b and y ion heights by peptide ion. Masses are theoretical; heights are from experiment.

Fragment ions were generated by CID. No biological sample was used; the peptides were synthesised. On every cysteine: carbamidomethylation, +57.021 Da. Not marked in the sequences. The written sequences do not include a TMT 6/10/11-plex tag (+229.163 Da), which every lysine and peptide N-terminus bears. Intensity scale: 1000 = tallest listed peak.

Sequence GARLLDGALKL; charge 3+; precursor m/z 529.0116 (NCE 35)
257.669[20] b3(2+)
370.753[30] b5(2+)
428.266[1000] b6(2+)
489.360[20] y2
514.330[10] b3
602.444[10] y3
727.466[50] b10(2+)
730.502[420] y5
845.529[20] y6

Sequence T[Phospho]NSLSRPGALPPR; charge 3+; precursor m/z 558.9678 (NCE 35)
175.119[20] y1
272.172[30] y2
354.214[20] y7(2+)
369.224[30] y3
411.184[40] b1
432.264[30] y8(2+)
475.780[90] y9(2+)
482.309[20] y4
484.742[130] b6(2+)
532.322[1000] y10(2+)
553.346[150] y5
575.838[90] y11(2+)
597.297[20] b9(2+)
610.367[20] y6
612.259[20] b3
632.860[190] y12(2+)
653.840[60] b10(2+)
702.366[70] b11(2+)
707.420[180] y7
725.343[10] b4
750.892[30] b12(2+)

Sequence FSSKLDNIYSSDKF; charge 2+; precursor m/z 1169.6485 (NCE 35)
377.239[20] b1
464.271[20] b2
523.344[500] y2
551.303[10] b3
601.816[30] y8(2+)
625.861[20] b7(2+)
638.371[30] y3
682.403[20] b8(2+)
725.403[60] y4
763.935[10] b9(2+)
807.451[10] b10(2+)
812.435[140] y5
894.501[30] y11(2+)
908.561[300] b4
938.017[30] y12(2+)
975.498[220] y6
981.533[150] y13(2+)
1021.645[120] b5
1087.109[320] b13(2+)
1088.583[100] y7
1136.672[1000] b6
1202.625[640] y8
1250.714[150] b7
1317.652[130] y9
1363.799[140] b8
1430.736[90] y10
1526.862[120] b9
1613.894[40] b10
1700.926[20] b11
1787.994[20] y11
1815.953[420] b12
1875.026[20] y12
1962.058[40] y13

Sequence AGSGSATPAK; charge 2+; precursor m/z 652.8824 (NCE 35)
301.207[140] b1
358.229[100] b2
358.729[30] y5(2+)
376.276[550] y1
430.756[20] y7(2+)
445.261[150] b3
447.313[110] y2
474.272[50] y8(2+)
502.282[170] b4
544.366[1000] y3
589.314[420] b5
645.413[230] y4
660.351[220] b6
716.450[160] y5
761.399[790] b7
803.482[130] y6
858.452[20] b8
860.504[230] y7
929.489[240] b9
947.536[190] y8
1004.557[350] y9

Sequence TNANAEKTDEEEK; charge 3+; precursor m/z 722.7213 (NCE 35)
331.218[30] b1
376.276[120] y1
439.719[10] y5(2+)
445.261[30] b2
490.243[20] y6(2+)
505.318[80] y2
516.298[50] b3
594.343[120] b7(2+)
630.341[100] b4
634.361[150] y3
644.867[90] b8(2+)
668.872[230] y7(2+)
701.378[270] b5
702.380[1000] b9(2+)
733.393[30] y8(2+)
763.404[340] y4
766.901[130] b10(2+)
768.911[70] y9(2+)
825.933[90] y10(2+)
830.421[100] b6
831.423[180] b11(2+)
861.452[110] y11(2+)
878.430[60] y5
895.944[220] b12(2+)
918.473[140] y12(2+)
979.478[80] y6
1288.726[20] b8
1403.753[10] b9